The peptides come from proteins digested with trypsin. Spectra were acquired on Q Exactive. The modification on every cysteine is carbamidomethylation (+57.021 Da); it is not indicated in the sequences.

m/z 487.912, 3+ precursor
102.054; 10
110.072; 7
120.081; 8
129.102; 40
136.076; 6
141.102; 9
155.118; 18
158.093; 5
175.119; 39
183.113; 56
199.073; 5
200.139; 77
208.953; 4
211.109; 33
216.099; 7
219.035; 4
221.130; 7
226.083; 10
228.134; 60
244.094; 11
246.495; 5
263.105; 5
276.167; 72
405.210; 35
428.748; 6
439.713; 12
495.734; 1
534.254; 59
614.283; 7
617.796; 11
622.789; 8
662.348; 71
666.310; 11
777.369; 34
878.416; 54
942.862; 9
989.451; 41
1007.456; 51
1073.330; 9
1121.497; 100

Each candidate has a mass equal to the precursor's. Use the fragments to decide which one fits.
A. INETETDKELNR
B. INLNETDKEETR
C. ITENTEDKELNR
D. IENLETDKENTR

Best fit: B
Matched b and y ion counts: 3 for A, 12 for B, 1 for C and 2 for D.

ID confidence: high
Interpreted peaks:
- 102.054: imm(E)
- 158.093: y1-NH3+
- 175.119: y1+
- 200.139: a2+
- 211.109: b2-NH3+
- 216.099: int(NE-CO)
- 226.083: int(NE-H2O)
- 228.134: b2+
- 244.094: int(NE)
- 276.167: y2+
- 405.210: y3+
- 439.713: y7++
- 534.254: y4+
- 617.796: y10++
- 662.348: y5+
- 666.310: y11-NH3++
- 777.369: y6+
- 878.416: y7+
- 989.451: y8-H2O+
- 1007.456: y8+
- 1121.497: y9+